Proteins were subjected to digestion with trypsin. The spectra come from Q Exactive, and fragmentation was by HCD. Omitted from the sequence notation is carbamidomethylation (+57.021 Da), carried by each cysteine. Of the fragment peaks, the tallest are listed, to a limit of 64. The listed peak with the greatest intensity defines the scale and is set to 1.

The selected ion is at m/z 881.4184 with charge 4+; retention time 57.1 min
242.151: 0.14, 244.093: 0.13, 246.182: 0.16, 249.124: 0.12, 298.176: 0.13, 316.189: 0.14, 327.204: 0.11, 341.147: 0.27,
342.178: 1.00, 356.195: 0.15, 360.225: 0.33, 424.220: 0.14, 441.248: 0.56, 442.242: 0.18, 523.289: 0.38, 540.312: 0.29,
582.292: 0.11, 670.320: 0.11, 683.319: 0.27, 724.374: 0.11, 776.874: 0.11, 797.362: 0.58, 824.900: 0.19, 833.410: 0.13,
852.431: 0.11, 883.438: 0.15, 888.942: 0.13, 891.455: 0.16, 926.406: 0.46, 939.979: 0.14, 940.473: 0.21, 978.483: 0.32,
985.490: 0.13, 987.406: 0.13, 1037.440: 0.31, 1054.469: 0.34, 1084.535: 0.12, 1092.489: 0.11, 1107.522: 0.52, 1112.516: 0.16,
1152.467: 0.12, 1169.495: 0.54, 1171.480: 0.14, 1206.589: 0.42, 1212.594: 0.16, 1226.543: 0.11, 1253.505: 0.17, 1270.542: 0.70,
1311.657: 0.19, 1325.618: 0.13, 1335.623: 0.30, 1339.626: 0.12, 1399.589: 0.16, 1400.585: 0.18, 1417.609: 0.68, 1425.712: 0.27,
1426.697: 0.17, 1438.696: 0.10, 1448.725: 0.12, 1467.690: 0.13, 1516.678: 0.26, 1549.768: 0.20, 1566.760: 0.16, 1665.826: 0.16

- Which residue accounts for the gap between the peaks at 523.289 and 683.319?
  A gap of 160.030 fits cysteine (C) with carbamidomethylation, residue mass 160.031.

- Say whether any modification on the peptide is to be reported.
  No, none to report.

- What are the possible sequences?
  1. NVQVVDGSNELRNPENLQVFTDQENCYNVK, 0.99

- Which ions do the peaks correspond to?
  * 342.178 = b3
* 1270.542 = y10
* 1417.609 = y11
* 797.362 = y6
* 441.248 = b4
* 1169.495 = y9
* 926.406 = y7
* 523.289 = y4
* 1054.469 = y8
* 360.225 = y3
* 1037.440 = y8-17
* 540.312 = b5
* 683.319 = y5
* 341.147 = internal-NPE
* 1425.712 = b13
* 1516.678 = y12
* 940.473 = b17^2+ isotope
* 1311.657 = b12
* 1400.585 = y11-17
* 1253.505 = y10-17
* 246.182 = y2
* 1399.589 = y11-18
* 883.438 = b16^2+
* 356.195 = internal-NLQ
* 242.151 = internal-LQ
* 424.220 = b4-17
* 939.979 = b17^2+
* 244.093 = internal-NE
* 249.124 = internal-FT
* 1152.467 = y9-17
* 582.292 = internal-PENLQ
* 327.204 = internal-VQV